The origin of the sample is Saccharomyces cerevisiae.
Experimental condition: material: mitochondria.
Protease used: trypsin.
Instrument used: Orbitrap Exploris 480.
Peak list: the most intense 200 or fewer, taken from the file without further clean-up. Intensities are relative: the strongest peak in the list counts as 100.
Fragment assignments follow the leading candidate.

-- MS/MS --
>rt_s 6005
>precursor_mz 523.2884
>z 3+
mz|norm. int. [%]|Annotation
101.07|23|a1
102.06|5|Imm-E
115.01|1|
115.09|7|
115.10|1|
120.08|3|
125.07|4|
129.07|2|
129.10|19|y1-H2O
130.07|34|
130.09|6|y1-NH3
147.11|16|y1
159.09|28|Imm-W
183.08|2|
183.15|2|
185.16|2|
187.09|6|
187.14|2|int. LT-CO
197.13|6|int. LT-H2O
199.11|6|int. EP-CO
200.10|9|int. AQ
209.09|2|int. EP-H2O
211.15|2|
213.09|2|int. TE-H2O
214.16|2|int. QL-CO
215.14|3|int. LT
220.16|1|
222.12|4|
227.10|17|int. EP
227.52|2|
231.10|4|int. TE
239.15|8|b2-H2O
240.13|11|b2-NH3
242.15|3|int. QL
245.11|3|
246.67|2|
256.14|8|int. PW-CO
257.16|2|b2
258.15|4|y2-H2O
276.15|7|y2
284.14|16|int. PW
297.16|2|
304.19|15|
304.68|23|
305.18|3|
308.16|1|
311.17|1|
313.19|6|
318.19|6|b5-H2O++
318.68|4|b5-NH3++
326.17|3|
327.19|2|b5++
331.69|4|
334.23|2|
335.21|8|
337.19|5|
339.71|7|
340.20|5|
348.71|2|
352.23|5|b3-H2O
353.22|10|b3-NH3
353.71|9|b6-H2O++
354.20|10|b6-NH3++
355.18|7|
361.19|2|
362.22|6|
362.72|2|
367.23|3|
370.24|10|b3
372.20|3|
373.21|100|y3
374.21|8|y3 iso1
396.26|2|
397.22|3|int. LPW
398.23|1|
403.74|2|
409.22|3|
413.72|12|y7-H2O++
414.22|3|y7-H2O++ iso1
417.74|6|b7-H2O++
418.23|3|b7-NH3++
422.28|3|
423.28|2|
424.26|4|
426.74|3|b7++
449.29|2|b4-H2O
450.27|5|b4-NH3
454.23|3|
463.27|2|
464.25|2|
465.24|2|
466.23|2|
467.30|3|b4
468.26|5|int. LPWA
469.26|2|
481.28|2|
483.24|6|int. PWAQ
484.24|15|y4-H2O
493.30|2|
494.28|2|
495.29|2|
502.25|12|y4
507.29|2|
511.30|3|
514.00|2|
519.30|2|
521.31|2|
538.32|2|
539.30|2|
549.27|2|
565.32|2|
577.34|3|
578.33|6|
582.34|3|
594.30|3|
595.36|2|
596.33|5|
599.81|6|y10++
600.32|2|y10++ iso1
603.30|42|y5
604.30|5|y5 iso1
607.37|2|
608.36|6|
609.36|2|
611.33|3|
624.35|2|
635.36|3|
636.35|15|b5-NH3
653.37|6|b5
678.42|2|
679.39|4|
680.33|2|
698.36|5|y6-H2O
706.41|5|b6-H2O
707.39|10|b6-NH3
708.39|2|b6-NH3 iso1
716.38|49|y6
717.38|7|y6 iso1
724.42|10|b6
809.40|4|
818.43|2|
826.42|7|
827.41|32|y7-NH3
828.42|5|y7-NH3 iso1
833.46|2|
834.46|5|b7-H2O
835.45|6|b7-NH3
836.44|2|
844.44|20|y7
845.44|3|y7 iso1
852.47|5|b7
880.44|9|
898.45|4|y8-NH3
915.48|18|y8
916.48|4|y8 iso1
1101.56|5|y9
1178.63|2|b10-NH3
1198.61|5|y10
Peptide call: QKLPWAQLTEPEK, probability 0.99
Share of listed intensity explained: 69%
Cleavages seen: 11 of 12
Protein match: Cytochrome c oxidase subunit 5A, mitochondrial (COX5A, P00424)
Residues: 57-69
Protein's organism: Saccharomyces cerevisiae
Neutral mass: 1566.843 Da
Residues the ladder does not order: Q1-K2